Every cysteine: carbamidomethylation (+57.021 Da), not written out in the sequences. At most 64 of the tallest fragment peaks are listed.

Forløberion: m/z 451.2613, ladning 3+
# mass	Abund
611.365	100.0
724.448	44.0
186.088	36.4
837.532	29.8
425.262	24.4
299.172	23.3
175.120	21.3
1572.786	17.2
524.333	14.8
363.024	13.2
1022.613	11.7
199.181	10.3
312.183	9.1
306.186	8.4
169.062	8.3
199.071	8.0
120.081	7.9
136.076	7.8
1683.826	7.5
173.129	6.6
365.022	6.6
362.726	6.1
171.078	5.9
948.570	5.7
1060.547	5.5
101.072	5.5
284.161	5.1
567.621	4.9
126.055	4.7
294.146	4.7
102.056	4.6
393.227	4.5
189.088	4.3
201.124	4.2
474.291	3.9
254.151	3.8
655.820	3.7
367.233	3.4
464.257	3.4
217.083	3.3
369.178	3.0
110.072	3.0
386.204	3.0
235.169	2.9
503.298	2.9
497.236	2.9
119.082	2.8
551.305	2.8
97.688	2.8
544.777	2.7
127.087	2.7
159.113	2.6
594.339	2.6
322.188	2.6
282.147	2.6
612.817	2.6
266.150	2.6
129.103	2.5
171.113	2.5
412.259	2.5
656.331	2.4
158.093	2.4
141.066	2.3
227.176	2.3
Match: ESIGQLISVLHR
Est. probability: 99%
Share of listed intensity explained: 73% | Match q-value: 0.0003 | Residues whose order the peaks leave open: E1-S2, G4-Q5
What each peak is: y1 = 175.120 | y2 = 312.183 | y3 = 425.262 | y4 = 524.333 | y5 = 611.365 | y5++ = 306.186 | y6 = 724.448 | y6++ = 362.726 | y7 = 837.532 | y9 = 1022.613 | b2 = 217.083 | y1-NH3 = 158.093 | y5-NH3 = 594.339 | y8-NH3 = 948.570 | y8-H2O++ = 474.291 | y9-NH3++ = 503.298 | b2-H2O = 199.071 | b4-H2O = 369.178 | b5-H2O = 497.236 | a1 = 102.056 | a2 = 189.088 | int IG = 171.113 | int SI-CO = 173.129 | int GQ = 186.088 | int LI-CO = 199.181 | int SI = 201.124 | int LI = 227.176 | int IGQ = 299.172 | int SIGQ = 386.204 | int IGQL = 412.259 | Q immonium = 101.072 | H immonium = 110.072

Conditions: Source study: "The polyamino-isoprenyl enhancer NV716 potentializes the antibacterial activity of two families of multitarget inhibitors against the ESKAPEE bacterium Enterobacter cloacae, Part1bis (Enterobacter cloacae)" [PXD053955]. Organism of origin: Enterobacter cloacae. The sample: strain: ATCC 23355; material: cell lysate; extract: streptavidin enrichment of click-labelled proteins. Cleavage enzyme: trypsin. Spectra were acquired on Q Exactive Plus. The peak lists were processed by MaxQuant, which moves fragments of known charge to their 1+ m/z.